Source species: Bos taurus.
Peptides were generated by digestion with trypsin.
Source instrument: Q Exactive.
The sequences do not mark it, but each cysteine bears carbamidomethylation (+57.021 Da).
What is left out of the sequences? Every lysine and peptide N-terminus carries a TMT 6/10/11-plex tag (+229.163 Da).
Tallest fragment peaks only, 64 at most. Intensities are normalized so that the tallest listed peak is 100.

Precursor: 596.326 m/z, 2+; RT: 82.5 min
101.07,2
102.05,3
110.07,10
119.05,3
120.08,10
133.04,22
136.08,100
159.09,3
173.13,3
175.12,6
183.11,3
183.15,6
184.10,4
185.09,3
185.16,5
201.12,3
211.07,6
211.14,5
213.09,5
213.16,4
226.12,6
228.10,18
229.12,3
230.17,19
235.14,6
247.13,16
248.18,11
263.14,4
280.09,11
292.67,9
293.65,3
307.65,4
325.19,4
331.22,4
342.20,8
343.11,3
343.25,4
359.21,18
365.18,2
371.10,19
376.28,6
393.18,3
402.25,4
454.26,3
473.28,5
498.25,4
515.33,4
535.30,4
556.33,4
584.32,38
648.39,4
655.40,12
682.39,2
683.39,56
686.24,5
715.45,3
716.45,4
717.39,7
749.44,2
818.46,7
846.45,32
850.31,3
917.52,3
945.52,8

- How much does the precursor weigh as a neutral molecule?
  1190.637 Da, from (m/z − 1.00728) × 2.

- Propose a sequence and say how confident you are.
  {"EPQVYVLD": "fairly high, 95%"}

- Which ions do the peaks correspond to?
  [(247.13, "y2 +LD"), (359.21, "b1 +E"), (584.32, "b3 +PQ"), (683.39, "b4 +V"), (846.45, "b5 +Y"), (945.52, "b6 +V"), (229.12, "y2-H2O"), (331.22, "a1"), (556.33, "a3"), (655.40, "a4"), (818.46, "a5"), (185.16, "internal VL-CO"), (213.16, "internal VL"), (226.12, "internal PQ"), (235.14, "internal VY-CO"), (263.14, "internal VY"), (325.19, "internal PQV"), (101.07, "Q immonium"), (102.05, "E immonium"), (136.08, "Y immonium"), (230.17, "cleaved tag")]